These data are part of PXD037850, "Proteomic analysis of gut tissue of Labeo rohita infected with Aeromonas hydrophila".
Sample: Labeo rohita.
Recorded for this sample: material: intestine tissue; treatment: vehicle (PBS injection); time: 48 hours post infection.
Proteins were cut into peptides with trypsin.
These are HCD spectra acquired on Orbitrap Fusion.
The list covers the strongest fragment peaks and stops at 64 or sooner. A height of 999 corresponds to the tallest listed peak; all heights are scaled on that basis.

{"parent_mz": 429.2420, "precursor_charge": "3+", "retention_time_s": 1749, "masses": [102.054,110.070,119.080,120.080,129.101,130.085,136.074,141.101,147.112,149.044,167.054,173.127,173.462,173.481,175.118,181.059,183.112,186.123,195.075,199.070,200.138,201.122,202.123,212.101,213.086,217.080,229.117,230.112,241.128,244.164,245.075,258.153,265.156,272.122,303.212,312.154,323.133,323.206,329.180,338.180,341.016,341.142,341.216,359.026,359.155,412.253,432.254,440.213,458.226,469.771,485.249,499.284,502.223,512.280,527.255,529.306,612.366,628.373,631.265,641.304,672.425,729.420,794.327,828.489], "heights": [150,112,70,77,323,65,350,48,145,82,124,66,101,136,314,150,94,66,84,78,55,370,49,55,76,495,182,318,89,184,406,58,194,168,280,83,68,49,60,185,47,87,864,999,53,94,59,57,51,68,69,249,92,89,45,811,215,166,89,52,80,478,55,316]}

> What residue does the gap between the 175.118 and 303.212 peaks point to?
The difference is 128.094, which corresponds to lysine (K), residue mass 128.095.

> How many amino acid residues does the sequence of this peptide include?
11 amino acid residues.

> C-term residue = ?
That is arginine (R).

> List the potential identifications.
VETQVTVPEKR
How sure: secure, 99%
Close rivals: none

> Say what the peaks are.
y1 (175.118) | y2 (303.212) | y3 (432.254) | y4 (529.306) | y4 2+ (265.156) | y5 (628.373) | y6 (729.420) | y7 (828.489) | b2 (229.117) | b4 (458.226) | y4-NH3 (512.280) | y8-H2O 2+ (469.771) | b3-H2O (312.154) | b4-H2O (440.213) | b6-NH3 (641.304) | a2 (201.122) | int. TQV (329.180) | int. ETQ-H2O (341.142) | int. ETQ (359.155) | Imm-E (102.054)

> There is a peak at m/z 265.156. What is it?
You are looking at y4 2+ at m/z 265.156, which corresponds to the last 4 residues (PEKR), charge 2+.